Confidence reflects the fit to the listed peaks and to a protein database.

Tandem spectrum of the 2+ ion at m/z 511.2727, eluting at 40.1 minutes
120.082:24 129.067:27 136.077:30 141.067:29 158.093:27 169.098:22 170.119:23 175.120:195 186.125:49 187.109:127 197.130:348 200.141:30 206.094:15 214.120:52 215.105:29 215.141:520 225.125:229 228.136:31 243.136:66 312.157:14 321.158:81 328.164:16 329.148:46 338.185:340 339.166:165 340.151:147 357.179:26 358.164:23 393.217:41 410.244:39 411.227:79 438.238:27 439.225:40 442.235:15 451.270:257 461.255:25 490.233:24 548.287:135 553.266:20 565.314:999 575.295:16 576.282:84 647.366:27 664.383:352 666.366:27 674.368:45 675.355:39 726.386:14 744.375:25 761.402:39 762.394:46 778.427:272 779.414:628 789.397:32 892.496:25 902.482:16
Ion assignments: y1 +R = 175.120, y2 +Y = 338.185, y3 +I = 451.270, y4 +N = 565.314, y5 +V = 664.383, y6 +N(+0.98) = 779.414, y7 +L = 892.496, b2 +EL = 243.136, b3 +N(+0.98) = 358.164, y1-NH3 = 158.093, y2-NH3 = 321.158, y4-NH3 = 548.287, y7-NH3++ = 438.238, b2-H2O = 225.125, b3-H2O = 340.151, b4-H2O = 439.225, b5-H2O = 553.266, a2 = 215.141, int. VN-CO = 186.125, int. N(+0.98)V-CO = 187.109, int. NI-CO = 200.141, int. VN = 214.120, int. N(+0.98)V = 215.105, int. NI = 228.136, int. N(+0.98)VN = 329.148, int. LN(+0.98)VN = 442.235, imm. Y = 136.077
Rank 1: ELN(+0.98)VNIYR 99%
Mods: deamidation on N3 | Error: +6.7 ppm | Intensity explained: 74% | Precursor neutral mass: 1020.531 Da | Order taken from the database: none

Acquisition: Source species: Homo sapiens. Digest: trypsin. Precursor fragmentation: HCD.